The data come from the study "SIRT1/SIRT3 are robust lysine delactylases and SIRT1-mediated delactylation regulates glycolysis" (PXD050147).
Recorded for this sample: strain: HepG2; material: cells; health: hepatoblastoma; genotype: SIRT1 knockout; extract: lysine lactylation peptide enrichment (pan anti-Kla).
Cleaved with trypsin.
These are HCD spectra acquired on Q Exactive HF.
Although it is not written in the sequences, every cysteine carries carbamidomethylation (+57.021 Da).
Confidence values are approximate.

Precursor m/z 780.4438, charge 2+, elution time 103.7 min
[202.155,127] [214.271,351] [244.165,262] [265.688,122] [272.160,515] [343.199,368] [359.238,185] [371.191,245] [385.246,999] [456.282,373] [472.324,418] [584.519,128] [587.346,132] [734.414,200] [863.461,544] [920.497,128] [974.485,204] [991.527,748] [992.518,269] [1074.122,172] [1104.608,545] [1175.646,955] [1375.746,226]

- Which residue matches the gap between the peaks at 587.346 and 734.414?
  gap=147.068; residue=phenylalanine (F); residue mass=147.068

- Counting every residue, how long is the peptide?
  13 residues.

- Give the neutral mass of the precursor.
  Neutral mass = 2 × (m/z − 1.00728) = 1558.873 Da.

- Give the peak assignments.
  359.238: y3, 472.324: y4, 587.346: y5, 734.414: y6, 863.461: y7, 991.527: y8, 1104.608: y9, 1175.646: y10, 1375.746: y11, 385.246: b3, 456.282: b4, 974.485: y8-NH3, 244.165: internal AK[Lactyl]-CO, 272.160: internal AK[Lactyl], 343.199: internal AK[Lactyl]A, 371.191: internal LQE

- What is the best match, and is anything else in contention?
  IAK[Lactyl]ALQEFDLALR
How sure: 90%
Other candidates: none

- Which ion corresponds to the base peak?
  m/z 385.246 represents b3, namely the first 3 residues (IAK), charge 1+.